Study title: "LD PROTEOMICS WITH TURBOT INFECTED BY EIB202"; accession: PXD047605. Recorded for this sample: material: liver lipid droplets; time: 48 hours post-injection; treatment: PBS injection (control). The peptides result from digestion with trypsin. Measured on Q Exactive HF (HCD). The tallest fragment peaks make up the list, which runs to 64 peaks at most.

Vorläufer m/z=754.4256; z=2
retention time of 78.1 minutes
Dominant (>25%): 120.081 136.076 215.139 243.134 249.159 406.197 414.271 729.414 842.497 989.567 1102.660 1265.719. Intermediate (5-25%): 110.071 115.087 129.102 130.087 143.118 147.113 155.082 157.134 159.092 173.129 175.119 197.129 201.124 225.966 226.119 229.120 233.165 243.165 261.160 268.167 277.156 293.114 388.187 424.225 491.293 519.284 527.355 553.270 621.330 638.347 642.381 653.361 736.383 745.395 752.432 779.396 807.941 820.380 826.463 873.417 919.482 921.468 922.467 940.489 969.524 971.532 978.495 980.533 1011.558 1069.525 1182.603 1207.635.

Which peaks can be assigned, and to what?
y1+ (147.113) | y4+ (414.271) | y5+ (527.355) | y6+ (642.381) | y7+ (729.414) | y8+ (842.497) | y9+ (989.567) | y10+ (1102.660) | y11+ (1265.719) | b2+ (243.134) | b3+ (406.197) | b4+ (519.284) | y1-H2O+ (129.102) | y1-NH3+ (130.087) | b3-H2O+ (388.187) | a2+ (215.139) | internal PG (155.082) | internal LS-CO (173.129) | internal LS (201.124) | internal DL (229.120) | internal LF-CO (233.165) | internal YL-CO (249.159) | internal LF (261.160) | internal LPG (268.167) | internal YL (277.156) | internal EY (293.114) | internal YLF (424.225) | F immonium (120.081) | Y immonium (136.076)

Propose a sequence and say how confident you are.
LEYLFLSDLPGIK
Confidence in the match: 99%
Runners-up: n/a